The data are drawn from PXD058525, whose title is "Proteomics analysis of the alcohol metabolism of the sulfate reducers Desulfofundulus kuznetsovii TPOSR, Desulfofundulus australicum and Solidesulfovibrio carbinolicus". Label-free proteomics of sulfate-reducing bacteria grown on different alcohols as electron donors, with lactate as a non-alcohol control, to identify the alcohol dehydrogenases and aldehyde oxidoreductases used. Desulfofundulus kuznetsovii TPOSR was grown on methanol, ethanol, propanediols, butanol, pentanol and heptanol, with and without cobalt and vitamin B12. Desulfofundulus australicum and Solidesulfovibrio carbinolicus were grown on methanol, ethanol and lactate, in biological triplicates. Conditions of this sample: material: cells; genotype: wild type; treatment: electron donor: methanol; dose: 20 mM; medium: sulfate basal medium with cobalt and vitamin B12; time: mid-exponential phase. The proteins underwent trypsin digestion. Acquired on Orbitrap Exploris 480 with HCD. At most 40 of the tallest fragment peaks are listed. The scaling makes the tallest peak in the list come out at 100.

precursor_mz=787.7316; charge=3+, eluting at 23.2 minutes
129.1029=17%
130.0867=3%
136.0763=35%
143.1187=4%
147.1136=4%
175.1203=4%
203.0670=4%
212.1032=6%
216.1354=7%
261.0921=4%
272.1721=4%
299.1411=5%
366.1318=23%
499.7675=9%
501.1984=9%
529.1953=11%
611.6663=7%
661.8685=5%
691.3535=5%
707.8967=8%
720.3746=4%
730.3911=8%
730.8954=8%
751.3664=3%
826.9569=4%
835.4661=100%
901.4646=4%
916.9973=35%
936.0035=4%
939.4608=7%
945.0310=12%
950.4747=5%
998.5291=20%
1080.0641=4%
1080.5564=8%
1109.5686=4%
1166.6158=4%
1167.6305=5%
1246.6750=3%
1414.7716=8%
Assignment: SDYYYPIHRPAPPLAEQSTR [very high]
Modified residues: none
Monoisotopic mass: 2360.1549 Da
Precursor error: +7.6 ppm
Share of listed intensity explained: 71%
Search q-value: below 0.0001
Measured neutral mass: 2360.173 Da
Order not fixed by the main ion series: S1-D2, P6-I7, P10-A11, P13-T19
Peak identities:
* 835.4661 = y15++
* 916.9973 = y16++
* 136.0763 = Imm-Y
* 366.1318 = b3+
* 998.5291 = y9+
* 529.1953 = b4+
* 499.7675 = y9++
* 501.1984 = a4+
* 730.8954 = y13++ 13C
* 1080.5564 = y18++ 13C
* 730.3911 = y13++
* 661.8685 = y12++
* 720.3746 = y18+++
* 826.9569 = y15-NH3++
* 901.4646 = y8+
* 1166.6158 = y11+
* 203.0670 = b2+
* 175.1203 = y1+
* 1080.0641 = y18++